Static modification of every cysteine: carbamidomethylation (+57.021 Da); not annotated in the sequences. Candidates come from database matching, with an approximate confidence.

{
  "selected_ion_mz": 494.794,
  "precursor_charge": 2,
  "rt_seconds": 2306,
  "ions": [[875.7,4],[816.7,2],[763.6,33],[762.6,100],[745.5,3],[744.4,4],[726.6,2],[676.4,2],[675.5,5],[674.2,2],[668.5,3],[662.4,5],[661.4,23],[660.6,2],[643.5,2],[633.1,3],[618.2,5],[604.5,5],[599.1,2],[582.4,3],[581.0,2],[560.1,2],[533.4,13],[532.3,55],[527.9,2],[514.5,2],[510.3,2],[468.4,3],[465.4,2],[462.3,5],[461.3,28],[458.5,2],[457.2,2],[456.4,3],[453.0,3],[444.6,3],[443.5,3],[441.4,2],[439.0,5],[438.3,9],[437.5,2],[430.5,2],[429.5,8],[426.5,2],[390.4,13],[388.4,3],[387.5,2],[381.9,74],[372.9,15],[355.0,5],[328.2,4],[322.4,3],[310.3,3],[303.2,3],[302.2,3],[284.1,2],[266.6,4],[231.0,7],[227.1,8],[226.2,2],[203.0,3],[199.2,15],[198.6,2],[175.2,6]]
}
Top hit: LITEAASKR (99%)
Mods: none
Chemical formula: C42H77N13O14
Matched intensity: 78%
Bonds covered: 8 of 8
Taxon: Bos taurus
Observed mass: 987.573 Da
Stretches of unproven order: none
Assigned peaks:
175.2: y1
199.2: a2
227.1: b2
303.2: y2
310.3: b3-18
328.2: b3
372.9: y7-18(2+)
381.9: y7(2+)
390.4: y3
429.5: y8-18(2+)
438.3: y8(2+)
461.3: y4
462.3: y4 13C
510.3: b5-18
532.3: y5
533.4: y5 13C
661.4: y6
662.4: y6 13C
668.5: b7-18
744.4: y7-18
762.6: y7
763.6: y7 13C

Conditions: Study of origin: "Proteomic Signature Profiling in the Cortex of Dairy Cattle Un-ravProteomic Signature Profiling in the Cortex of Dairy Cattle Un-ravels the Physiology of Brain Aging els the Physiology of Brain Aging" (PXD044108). Source organism: Bos taurus. Conditions of this sample: material: brain cortex; health: healthy; treatment: adult (7-12 years). The protease used was trypsin. Acquired on LTQ Orbitrap with CID. Fragment masses are of low resolution, good to about 0.5 m/z.